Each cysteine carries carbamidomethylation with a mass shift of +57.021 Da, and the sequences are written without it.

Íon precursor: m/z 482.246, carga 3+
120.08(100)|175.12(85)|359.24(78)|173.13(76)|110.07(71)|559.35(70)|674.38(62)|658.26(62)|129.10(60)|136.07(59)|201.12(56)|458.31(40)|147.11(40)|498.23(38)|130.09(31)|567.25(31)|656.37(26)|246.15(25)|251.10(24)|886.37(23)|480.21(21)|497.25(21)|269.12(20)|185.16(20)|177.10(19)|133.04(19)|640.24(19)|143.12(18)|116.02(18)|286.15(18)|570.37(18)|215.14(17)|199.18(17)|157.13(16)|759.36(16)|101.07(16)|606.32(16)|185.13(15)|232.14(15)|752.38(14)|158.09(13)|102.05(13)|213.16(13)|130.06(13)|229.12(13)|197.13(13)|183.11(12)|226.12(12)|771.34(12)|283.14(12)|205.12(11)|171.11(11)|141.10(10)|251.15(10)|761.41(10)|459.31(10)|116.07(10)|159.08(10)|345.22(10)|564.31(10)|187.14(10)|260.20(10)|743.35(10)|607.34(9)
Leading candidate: ERPDCLDTVLAR, probability 0.99
Matched intensity: 37%; Backbone bonds with an ion: 8 of 11; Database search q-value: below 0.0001; Protein: Vacuolar protein sorting-associated protein 18 homolog (Vps18, Q8R307); Protein positions: 417-428; Protein's organism: Mus musculus; Observed mass: 1443.716 Da; Order not shown by the fragments: E1-R2, P3-D4, T8-V9
Annotation: {"a1": 102.05, "C(cam) immonium": 133.04, "y1-NH3": 158.09, "y1": 175.12, "y2": 246.15, "b2-NH3": 269.12, "b2": 286.15, "y3": 359.24, "b4-H2O": 480.21, "b4": 498.23, "y5": 559.35, "b5-H2O": 640.24, "y6-H2O": 656.37, "b5": 658.26, "y6": 674.38, "a6": 743.35, "b6": 771.34, "b7": 886.37}

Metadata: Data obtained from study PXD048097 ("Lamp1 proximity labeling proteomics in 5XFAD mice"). Sample from Mus musculus. Sample conditions: treatment: proximity labeling with Lamp1 bait. Proteins were proteolysed with trypsin. Instrument = Q Exactive; fragmentation = HCD.